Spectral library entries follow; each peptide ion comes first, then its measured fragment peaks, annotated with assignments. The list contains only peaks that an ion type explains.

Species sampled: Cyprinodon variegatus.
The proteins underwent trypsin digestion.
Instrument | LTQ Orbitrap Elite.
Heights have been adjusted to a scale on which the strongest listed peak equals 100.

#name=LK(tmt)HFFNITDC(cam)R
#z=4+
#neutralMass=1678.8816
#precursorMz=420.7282
Ion m/z | I | Ion
110.071 | 49 | immonium H
120.081 | 43 | immonium F
133.043 | 6 | immonium C(cam)
175.119 | 20 | y1
230.170 | 20 | whole tag
295.704 | 7 | b3-H2O++
318.123 | 16 | y2-NH3
335.149 | 77 | y2
450.176 | 37 | y3
471.349 | 54 | b2
551.226 | 29 | y4
608.407 | 100 | b3
727.484 | 14 | a4
755.477 | 16 | b4
1016.586 | 28 | b6
END
Confidence: secure, 99%

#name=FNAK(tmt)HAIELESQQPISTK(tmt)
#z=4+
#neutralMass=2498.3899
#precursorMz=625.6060
Ion m/z | I | Ion
101.071 | 18 | immonium Q
110.071 | 6 | immonium H
120.081 | 6 | immonium F
230.170 | 50 | whole tag
376.275 | 17 | y1
414.240 | 21 | b5++
477.322 | 16 | y2
506.301 | 22 | b7++
564.355 | 72 | y3
677.439 | 10 | y4
690.412 | 13 | b4
691.884 | 15 | b10++
774.494 | 22 | y5
870.514 | 26 | a6
898.509 | 69 | b6
1112.637 | 25 | a8
1140.636 | 100 | b8
1253.717 | 31 | b9
END
Confidence: secure, 99%